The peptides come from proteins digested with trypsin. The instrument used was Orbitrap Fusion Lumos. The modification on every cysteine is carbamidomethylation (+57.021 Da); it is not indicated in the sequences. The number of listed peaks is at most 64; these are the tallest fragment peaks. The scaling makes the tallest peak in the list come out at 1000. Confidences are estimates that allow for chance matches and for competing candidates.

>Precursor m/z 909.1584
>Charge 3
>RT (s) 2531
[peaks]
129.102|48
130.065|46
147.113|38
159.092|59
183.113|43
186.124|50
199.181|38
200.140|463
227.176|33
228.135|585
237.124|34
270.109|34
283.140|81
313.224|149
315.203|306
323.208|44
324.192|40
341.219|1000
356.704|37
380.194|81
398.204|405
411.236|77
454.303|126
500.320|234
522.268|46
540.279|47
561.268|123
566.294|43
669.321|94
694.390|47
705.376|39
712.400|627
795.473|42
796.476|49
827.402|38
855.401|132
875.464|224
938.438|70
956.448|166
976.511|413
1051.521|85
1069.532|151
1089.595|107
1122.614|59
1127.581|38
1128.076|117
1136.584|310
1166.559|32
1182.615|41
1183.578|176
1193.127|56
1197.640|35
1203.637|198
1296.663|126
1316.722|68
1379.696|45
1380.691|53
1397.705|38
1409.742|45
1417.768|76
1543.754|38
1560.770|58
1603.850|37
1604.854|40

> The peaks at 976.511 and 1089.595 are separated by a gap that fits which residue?
The distance between the peaks is 113.084, which fits the residue mass of leucine or isoleucine (L/I), 113.084.

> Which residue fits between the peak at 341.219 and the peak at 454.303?
The peaks are 113.084 apart, matching leucine or isoleucine (L/I) with residue mass 113.084.

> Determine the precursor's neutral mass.
2724.453 Da, i.e. (m/z − 1.00728) × 3.

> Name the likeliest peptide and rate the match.
1. NLLLPGQKEEWTLNITYPDGKPAK (very high, 99%)

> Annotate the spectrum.
y1 147.113; y3 315.203; y5 500.320; y7 712.400; y7^2 356.704; y8 875.464; y9 976.511; y10 1089.595; y11 1203.637; y12 1316.722; y13 1417.768; y14 1603.850; y20^2 1136.584; y21^2 1193.127; b2 228.135; b3 341.219; b4 454.303; b10 1122.614; b12 1409.742; b12^2 705.376; y1-18 129.102; y7-18 694.390; y20-18^2 1127.581; y20-17^2 1128.076; b3-18 323.208; b3-17 324.192; a2 200.140; a3 313.224; int. GK 186.124; int. LL-28 199.181; int. LL 227.176; int. PDG 270.109; int. PGQ 283.140; int. PDGK 398.204; int. PGQK 411.236; int. PGQKE 540.279; int. PDGKPA 566.294; int. PGQKEE 669.321; Imm-W 159.092; y14 M+1 1604.854

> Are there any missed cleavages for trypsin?
The enzyme failed to cut after K8, giving a count of 1.

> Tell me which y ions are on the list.
y1, y3, y5, y7, y8, y9, y10, y11, y12, y13, y14, y20 and y21.